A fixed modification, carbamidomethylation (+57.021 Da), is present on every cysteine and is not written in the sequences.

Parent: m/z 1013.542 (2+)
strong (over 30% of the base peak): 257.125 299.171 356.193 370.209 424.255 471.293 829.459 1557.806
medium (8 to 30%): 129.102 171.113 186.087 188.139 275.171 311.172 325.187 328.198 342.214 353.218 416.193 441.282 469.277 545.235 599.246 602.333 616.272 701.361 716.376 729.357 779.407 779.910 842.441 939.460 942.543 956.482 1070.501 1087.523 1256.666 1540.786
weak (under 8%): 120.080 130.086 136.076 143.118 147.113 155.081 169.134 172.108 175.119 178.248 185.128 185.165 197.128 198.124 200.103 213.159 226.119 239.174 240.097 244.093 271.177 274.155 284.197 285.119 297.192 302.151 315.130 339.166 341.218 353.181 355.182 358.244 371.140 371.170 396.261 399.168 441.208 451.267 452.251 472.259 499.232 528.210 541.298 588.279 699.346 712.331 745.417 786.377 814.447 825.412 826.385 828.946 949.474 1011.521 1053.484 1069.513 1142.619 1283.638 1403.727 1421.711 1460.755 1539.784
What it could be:
1) IGQAVPGFNEALLNMPVGAK 0.99
Molecular formula: C91H148N24O26S
Calculated mass: 2025.0717 Da
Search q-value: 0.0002
Residues the ladder does not order: I1-G2, E10-A11, P16-V17, G18-A19
Interpreted peaks:
1557.806,y15
299.171,b3
370.209,b4
257.125,int GQA
471.293,y5
356.193,int GQAV
829.459,y8
716.376,y7
441.282,a5
942.543,y9
325.187,int AVPG
186.087,int GQ
602.333,y6
616.272,int PGFNEA
469.277,b5
1540.786,y15-NH3
342.214,a4
545.235,int PGFNE
779.910,y15²⁺ isotope
416.193,int PGFN
275.171,y3
1256.666,y12
171.113,b2
779.407,y15²⁺
129.102,y1-H2O
155.081,int PG
1142.619,y11
341.218,int LLN
143.118,a2
200.103,int QA
452.251,b5-NH3
147.113,y1
302.151,int PGF
353.181,b4-NH3
271.177,a3
1460.755,y14
315.130,int NEA
699.346,y7-NH3
120.080,F immonium
172.108,int QA-CO
1403.727,y13
244.093,int NE
130.086,y1-NH3
472.259,int LLNM
169.134,int VP-CO
828.946,y16²⁺
451.267,b5-H2O
185.128,int AL
197.128,int VP

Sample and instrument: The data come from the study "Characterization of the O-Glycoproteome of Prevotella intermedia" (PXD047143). The sample was sourced from Prevotella intermedia ATCC 25611 = DSM 20706. Conditions of this sample: strain: ATCC 25611. For digestion, trypsin was used. The peptides were measured on Orbitrap Fusion Lumos.